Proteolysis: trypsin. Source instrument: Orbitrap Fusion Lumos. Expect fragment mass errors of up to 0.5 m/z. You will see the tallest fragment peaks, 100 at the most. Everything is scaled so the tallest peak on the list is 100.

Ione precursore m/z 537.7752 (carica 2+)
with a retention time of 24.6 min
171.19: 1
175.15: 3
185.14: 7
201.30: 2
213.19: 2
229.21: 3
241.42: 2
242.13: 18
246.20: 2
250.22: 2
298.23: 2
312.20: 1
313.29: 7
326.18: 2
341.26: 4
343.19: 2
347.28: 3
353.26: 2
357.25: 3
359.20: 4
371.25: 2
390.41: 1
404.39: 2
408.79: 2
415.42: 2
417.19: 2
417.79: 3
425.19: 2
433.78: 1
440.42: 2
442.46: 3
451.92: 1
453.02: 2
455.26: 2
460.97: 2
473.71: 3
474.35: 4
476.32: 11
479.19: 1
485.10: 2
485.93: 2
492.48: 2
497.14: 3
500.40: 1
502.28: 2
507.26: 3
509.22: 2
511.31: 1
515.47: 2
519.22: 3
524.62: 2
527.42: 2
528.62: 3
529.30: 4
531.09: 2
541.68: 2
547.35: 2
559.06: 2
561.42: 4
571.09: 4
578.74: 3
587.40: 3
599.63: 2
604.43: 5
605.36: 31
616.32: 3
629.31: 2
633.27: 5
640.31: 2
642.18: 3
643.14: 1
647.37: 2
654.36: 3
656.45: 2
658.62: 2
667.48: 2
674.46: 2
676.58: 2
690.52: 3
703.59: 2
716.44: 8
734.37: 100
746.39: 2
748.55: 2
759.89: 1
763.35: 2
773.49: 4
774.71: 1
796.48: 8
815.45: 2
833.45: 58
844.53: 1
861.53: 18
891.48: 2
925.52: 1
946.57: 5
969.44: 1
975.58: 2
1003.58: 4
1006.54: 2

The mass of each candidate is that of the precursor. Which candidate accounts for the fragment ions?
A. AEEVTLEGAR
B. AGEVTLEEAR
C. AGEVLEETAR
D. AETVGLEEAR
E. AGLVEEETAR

Pick E, AGLVEEETAR. Matched b and y ions: 6 for A, 10 for B, 13 for C, 8 for D and 15 for E.

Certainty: very strong, 99%
Ions assigned: 734.37 -> y6+, 833.45 -> y7+, 605.36 -> y5+, 242.13 -> b3+, 476.32 -> y4+, 716.44 -> y6-H2O+, 313.29 -> a4+, 946.57 -> y8+, 1003.58 -> y9+, 341.26 -> b4+, 347.28 -> y3+, 587.40 -> y5-H2O+, 229.21 -> y2-NH3+, 175.15 -> y1+